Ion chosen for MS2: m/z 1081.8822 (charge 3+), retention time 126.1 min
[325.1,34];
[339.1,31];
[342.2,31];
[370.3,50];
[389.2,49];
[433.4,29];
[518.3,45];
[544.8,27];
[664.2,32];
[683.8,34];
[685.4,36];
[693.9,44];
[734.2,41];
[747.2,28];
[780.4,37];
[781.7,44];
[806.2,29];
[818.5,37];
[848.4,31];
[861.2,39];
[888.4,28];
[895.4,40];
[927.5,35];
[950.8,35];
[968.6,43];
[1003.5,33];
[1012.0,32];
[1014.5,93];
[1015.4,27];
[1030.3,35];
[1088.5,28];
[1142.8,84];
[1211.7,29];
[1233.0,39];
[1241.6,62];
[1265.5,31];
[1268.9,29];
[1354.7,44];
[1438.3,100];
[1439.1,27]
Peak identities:
ion	m/z
y(3)	389.2
y(4)	518.3
y(6)	780.4
y(7)	927.5
y(8)	1014.5
y(10)	1241.6
y(11)	1354.7
b(4)	370.3
b(22)++	1233.0
b(15)-H2O++ or b(8)-NH3	806.2
y(8) isotope	1015.4
Putative peptide: VGVNPENLSFESVKEMELVQSFVYETLR [fairly high, 90%]
Calculated mass: 3242.6169 Da; Precursor mass error: +2.4 ppm; Intensity explained: 32%; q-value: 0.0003; Organism: Solanum lycopersicum; Precursor neutral mass: 3242.625 Da; Residues whose order the peaks leave open: V1-N4, P5-E17, V19-Q20, V23-Y24, T26-R28

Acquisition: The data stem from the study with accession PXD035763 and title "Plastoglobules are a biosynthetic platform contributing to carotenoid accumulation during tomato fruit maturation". In terms of species, the sample is from Solanum lycopersicum. Sample details: strain: Micro-Tom; material: fruit plastoglobules. The digesting enzyme was trypsin. The spectra were recorded on Orbitrap Exploris 480. Fragment masses are of low resolution, good to about 0.5 m/z.